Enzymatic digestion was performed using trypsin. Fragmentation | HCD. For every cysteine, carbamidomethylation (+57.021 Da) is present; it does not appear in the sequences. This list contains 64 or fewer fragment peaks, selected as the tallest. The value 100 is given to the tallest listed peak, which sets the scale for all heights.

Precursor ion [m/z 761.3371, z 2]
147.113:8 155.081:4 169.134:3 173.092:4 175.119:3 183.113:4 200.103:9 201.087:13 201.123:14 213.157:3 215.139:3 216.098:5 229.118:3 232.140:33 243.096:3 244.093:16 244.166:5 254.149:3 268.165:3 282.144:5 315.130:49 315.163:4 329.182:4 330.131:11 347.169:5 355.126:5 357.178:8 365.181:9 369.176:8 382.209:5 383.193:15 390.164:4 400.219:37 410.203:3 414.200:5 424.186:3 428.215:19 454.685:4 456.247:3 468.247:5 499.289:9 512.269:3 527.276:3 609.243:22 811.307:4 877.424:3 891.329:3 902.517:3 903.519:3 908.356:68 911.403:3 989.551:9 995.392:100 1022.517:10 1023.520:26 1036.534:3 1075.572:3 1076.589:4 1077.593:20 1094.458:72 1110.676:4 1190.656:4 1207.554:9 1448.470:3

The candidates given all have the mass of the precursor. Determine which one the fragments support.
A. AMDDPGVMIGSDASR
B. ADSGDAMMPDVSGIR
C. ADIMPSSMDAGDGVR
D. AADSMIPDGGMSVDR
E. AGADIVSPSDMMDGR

E: AGADIVSPSDMMDGR. b and y ions with a match: 1 for A, 1 for B, 1 for C, 1 for D and 14 for E.

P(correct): 99%
Peak assignments: 995.392 y9; 1094.458 y10; 908.356 y8; 315.130 b4; 400.219 a5; 232.140 y2; 609.243 y5; 428.215 b5; 244.093 int(GAD); 201.123 int(DI-CO); 1207.554 y11; 499.289 a6; 200.103 b3; 357.178 int(GADI); 347.169 y3; 811.307 y7; 454.685 y8 2+; 891.329 y8-NH3; 175.119 y1; 527.276 b6; 410.203 b5-H2O; 229.118 int(DI)